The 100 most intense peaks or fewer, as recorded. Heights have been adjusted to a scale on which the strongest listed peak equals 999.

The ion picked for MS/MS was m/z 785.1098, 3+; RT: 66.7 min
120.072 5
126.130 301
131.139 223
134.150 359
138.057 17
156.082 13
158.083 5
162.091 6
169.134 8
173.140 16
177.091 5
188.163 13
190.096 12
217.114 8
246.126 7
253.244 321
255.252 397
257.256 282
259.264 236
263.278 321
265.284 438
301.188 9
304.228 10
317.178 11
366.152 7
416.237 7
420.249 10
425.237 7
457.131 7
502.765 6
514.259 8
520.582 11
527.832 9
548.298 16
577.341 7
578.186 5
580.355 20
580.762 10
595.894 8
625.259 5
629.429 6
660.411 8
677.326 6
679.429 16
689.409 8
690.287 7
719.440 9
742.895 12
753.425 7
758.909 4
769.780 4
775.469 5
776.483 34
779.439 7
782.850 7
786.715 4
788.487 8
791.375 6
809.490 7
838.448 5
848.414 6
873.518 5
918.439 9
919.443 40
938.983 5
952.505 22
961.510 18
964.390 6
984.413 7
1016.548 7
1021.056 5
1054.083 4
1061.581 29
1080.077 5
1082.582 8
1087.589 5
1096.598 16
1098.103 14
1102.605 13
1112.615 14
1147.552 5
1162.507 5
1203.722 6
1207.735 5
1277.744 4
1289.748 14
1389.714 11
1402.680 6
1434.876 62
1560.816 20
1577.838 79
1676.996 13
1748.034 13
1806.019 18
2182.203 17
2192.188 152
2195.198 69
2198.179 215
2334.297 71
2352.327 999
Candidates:
- (+304.21)-NEENGAPEK(+304.21)PVEK(+304.21), probability 0.90
Modifications: a TMTpro tag on the N-terminus, a TMTpro tag on K9 and a TMTpro tag on K13 | Theoretical neutral mass: 2352.3107 Da | Precursor mass error: -1.3 ppm | Share of listed intensity explained: 23% | Backbone bonds with an ion: 5 of 12 | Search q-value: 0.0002 | Precursor neutral mass: 2352.308 Da | Order taken from the database: N1-E2, E3-A6, P7-K9, E12-K13
Assigned peaks: tag reporter (126.130), tag reporter (131.139), tag reporter (134.150), b2 (548.298), y2 (580.355), y5-H2O++ (595.894), y6-H2O++ (660.411), y3 (679.429), y4 (776.483), precursor-NH3+++ (779.439), b6 (919.443), y7 (1434.876), b9-NH3 (1560.816), b9 (1577.838), y11 (1806.019)

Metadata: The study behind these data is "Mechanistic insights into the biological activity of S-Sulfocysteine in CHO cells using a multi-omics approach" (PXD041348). Sampled organism(s): Cricetulus griseus. Cell pellets lysed in RIPA, reduced/alkylated, on-bead trypsin digestion (KingFisher), TMTpro 16plex labeling, mixed, high-pH reversed-phase fractionation; nanoLC on Aurora C18 column with timsTOF Pro in DDA-PASEF positive mode. Sample details: run type: fraction series; strain: CHO-K1 GS; material: cells; extract: tryptic peptides, high pH reversed-phase fraction; fraction: fraction 2. Proteolysis was carried out with trypsin. These spectra were measured on timsTOF Pro.